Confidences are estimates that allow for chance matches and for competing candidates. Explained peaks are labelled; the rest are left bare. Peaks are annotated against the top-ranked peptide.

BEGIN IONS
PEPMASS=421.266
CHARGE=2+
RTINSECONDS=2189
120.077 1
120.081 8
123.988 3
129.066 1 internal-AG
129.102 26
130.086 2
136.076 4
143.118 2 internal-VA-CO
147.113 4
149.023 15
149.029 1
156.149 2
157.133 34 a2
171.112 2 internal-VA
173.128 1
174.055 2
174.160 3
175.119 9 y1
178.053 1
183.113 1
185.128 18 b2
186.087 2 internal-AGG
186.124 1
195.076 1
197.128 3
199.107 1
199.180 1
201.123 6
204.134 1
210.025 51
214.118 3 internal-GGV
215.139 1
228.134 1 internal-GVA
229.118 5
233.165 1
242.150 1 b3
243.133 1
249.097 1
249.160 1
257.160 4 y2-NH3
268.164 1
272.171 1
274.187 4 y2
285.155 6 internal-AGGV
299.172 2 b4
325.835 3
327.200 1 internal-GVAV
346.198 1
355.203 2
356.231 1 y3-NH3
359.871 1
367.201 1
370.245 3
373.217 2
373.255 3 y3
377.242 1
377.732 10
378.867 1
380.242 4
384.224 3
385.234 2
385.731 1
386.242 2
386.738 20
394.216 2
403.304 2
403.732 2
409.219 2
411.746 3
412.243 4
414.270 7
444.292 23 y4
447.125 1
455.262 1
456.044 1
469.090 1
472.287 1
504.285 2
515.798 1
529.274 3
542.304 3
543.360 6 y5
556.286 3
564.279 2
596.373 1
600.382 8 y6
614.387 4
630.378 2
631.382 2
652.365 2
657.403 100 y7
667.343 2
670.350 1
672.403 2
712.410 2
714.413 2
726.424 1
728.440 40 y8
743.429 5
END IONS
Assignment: LAGGVAVVR, probability 99%
PTMs: none
Cleavages seen: 8 of 8
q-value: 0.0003

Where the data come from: Digestion protease: trypsin. Source instrument: Q Exactive HF.